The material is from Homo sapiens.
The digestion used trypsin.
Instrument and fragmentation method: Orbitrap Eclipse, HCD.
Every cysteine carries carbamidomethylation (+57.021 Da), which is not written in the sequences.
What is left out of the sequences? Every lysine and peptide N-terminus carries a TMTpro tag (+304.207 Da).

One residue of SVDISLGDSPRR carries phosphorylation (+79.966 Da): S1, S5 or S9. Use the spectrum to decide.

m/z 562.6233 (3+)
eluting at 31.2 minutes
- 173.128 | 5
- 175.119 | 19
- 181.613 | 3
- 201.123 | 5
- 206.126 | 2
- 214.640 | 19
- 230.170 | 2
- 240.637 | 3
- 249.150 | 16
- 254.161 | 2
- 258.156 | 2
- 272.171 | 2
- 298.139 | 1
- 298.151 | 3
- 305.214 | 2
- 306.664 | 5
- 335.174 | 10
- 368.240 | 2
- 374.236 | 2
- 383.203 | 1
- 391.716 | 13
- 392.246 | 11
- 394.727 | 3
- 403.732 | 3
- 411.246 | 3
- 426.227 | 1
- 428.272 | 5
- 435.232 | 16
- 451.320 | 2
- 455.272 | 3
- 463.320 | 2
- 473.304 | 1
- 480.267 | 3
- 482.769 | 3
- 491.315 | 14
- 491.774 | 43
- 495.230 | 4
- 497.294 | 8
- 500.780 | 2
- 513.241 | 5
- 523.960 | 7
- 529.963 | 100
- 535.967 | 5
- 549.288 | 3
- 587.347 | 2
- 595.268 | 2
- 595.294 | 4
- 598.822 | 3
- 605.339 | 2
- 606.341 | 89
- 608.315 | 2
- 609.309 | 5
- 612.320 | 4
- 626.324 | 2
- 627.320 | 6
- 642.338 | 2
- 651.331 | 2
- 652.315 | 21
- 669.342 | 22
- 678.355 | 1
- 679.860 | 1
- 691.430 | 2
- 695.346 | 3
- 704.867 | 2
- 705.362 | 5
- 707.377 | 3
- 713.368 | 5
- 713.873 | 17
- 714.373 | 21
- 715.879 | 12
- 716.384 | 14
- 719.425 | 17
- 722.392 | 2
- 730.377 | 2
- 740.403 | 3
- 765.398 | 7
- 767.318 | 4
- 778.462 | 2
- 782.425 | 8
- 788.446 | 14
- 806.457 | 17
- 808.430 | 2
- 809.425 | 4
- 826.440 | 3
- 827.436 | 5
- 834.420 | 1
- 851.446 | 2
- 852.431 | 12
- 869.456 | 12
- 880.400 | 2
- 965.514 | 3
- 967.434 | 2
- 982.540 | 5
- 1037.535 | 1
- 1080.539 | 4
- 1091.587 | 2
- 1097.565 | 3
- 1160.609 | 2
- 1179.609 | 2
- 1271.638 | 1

The site turns out to be S9: SVDISLGDS[Phospho]PRR. For y6 at 767.318, b5 at 806.457 and b8 at 1091.587, S9 gives a match and placement on S5 gives none. Placement on S9 fits b3 at 606.341, b4 at 719.425 and b5 at 806.457; placement on S1 does not.

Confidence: confident
Peak identities: internal-IS-28 = 173.128 | y1 = 175.119 | internal-IS = 201.123 | y3-17^2 = 206.126 | y3^2 = 214.640 | y4-98^2 = 249.150 | internal-PR = 254.161 | y4^2 = 298.139 | intact tag = 305.214 | y5-98^2 = 306.664 | y6-98^2 = 335.174 | y7-98^2 = 391.716 | b1 = 392.246 | y3-17 = 411.246 | y3 = 428.272 | y8-98^2 = 435.232 | a2 = 463.320 | b2-18 = 473.304 | b2 = 491.315 | y9-98^2 = 491.774 | y4-98 = 497.294 | parent-98^3 = 529.963 | y10-98^2 = 549.288 | y4 = 595.268 | y11-98^2 = 598.822 | b3 = 606.341 | y5-98 = 612.320 | y6-98 = 669.342 | a4 = 691.430 | b4 = 719.425 | y6 = 767.318 | a5 = 778.462 | y7-98 = 782.425 | b5-18 = 788.446 | b5 = 806.457 | y8-98 = 869.456 | y7 = 880.400 | y8 = 967.434 | y9-98 = 982.540 | b8 = 1091.587 | y10-98 = 1097.565 | b9-98 = 1160.609